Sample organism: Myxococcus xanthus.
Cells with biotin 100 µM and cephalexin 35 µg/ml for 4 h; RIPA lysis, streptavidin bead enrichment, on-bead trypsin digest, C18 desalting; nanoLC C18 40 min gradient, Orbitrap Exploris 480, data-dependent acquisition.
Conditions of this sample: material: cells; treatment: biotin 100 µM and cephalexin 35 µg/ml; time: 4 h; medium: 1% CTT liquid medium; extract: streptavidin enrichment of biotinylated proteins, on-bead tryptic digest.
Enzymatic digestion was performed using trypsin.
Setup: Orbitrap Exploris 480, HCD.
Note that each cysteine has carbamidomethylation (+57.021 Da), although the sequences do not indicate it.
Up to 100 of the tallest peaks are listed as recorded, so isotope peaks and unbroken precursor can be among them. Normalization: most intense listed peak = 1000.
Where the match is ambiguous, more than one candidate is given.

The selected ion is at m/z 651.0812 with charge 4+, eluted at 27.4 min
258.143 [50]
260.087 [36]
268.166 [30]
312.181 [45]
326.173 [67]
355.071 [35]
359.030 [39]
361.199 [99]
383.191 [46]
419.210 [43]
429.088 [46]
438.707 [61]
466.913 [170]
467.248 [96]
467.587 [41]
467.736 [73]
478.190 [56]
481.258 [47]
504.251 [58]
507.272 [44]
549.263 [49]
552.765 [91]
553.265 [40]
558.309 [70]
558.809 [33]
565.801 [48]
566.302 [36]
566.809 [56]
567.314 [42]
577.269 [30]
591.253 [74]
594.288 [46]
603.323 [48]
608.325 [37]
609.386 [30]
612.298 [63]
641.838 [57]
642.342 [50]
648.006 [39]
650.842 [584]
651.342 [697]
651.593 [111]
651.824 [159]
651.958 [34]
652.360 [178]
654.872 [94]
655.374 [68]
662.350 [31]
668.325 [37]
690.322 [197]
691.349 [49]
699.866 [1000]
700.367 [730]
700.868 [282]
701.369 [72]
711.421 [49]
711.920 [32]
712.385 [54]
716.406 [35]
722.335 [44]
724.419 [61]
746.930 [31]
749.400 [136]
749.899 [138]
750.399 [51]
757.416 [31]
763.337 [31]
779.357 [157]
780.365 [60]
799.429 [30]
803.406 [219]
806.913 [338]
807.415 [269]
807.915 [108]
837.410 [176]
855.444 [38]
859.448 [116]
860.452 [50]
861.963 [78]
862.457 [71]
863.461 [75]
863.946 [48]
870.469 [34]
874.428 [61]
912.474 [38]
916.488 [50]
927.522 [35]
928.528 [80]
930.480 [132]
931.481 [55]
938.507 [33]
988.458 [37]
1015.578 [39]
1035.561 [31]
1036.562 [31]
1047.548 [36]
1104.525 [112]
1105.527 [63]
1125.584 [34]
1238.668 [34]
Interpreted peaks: 603.323 = y(5); 558.309 = y(9)++; 699.866 = y(12)++; 466.913 = y(12)+++; 749.400 = y(13)++; 806.913 = y(14)++; 863.461 = y(15)++; 608.325 = y(16)+++; 722.335 = b(6); 779.357 = b(7); 438.707 = b(8)++; 1104.525 = b(10); 552.765 = b(10)++; 648.006 = b(17)+++; 691.349 = y(12)-NH3++; 268.166 = int GPI; 326.173 = int PID; 383.191 = int GPID; 467.248 = y(12)+++ 13C; 467.587 = y(12)+++ 13C2; 553.265 = b(10)++ 13C; 558.809 = y(9)++ 13C; 700.367 = y(12)++ 13C; 700.868 = y(12)++ 13C2; 701.369 = y(12)++ 13C3; 749.899 = y(13)++ 13C; 750.399 = y(13)++ 13C2; 780.365 = b(7) 13C; 807.415 = y(14)++ 13C; 807.915 = y(14)++ 13C2; 1105.527 = b(10) 13C
Suggested sequence: TEKDTFGPIDVPADRLWGAQTQR
ID confidence: 0.90
Mods: none
Precursor error: -1.0 ppm
Bonds covered: 9 of 22
Protein's organism: Myxococcus xanthus
Observed mass: 2600.296 Da